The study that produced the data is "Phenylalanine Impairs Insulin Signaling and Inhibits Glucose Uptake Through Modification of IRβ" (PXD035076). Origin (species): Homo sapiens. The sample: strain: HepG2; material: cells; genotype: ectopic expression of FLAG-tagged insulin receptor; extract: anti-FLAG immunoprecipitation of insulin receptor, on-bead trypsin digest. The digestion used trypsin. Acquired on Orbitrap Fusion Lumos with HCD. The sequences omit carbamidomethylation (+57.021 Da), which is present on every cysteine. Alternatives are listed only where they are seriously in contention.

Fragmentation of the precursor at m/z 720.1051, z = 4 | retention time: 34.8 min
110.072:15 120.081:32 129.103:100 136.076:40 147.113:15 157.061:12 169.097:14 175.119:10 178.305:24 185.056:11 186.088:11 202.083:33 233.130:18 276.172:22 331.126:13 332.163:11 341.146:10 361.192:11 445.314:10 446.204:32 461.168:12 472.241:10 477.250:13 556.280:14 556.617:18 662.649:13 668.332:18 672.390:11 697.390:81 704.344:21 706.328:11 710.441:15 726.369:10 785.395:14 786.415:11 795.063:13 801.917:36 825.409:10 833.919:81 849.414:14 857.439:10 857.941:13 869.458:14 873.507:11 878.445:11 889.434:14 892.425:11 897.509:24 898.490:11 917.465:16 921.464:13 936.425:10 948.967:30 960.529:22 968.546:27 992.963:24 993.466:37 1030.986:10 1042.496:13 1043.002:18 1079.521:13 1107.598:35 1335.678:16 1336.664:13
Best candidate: FKPAYNPYTEPSM[+15.9949]EVFSYHQGLKK 0.90
Modifications: oxidation on M13; Precursor error: +2.4 ppm; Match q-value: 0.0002; Organism: Homo sapiens; Residues the ladder does not order: F1-K2, P3-N6, P7-Y8, T9-E10, S12-V15, H19-Q20, G21-K23
Fragment annotation:
129.103: y1-H2O
833.919: y14++
136.076: imm(Y)
801.917: y14-CH4SO++
1107.598: y9
446.204: internal PAYN
120.081: imm(F)
948.967: y16++
276.172: b2
960.529: y8
704.344: b6-NH3
556.617: y14+++ iso1
110.072: imm(H)
147.113: y1
710.441: y6
785.395: y13++
556.280: y14+++
889.434: y15-H2O++
461.168: internal EPSM[+15.9949]
361.192: b6++
873.507: y7
332.163: internal PAY
825.409: y14-NH3++
445.314: y4